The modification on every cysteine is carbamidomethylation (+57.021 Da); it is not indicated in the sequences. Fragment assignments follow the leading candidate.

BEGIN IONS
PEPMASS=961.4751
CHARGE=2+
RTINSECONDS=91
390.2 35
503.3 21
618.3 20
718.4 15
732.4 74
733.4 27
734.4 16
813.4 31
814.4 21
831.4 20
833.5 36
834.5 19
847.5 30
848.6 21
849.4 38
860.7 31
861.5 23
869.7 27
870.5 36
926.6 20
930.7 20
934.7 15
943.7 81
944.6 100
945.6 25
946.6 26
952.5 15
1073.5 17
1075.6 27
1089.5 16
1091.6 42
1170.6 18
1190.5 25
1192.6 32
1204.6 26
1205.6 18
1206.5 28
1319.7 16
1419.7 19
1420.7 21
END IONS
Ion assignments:
946.6 b9+
952.5 precursor-H2O++
1204.6 y11-H2O+
1205.6 y11-H2O+ iso1
1319.7 y12+
1420.7 y13+
Leading candidate: GM[+31.9898]PIATPVFDGAKESEIK
Est. probability: 0.35
Close rivals: EVMGTAKMQVEEAARSGK (0.35)
Another sequence also explains some of the peaks.
Measured neutral mass: 1920.936 Da

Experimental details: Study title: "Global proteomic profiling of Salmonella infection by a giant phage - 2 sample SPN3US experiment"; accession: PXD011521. The protease here was trypsin. Data were collected on LTQ Orbitrap Velos. Low-resolution MS/MS; allow 0.5 m/z on fragment masses.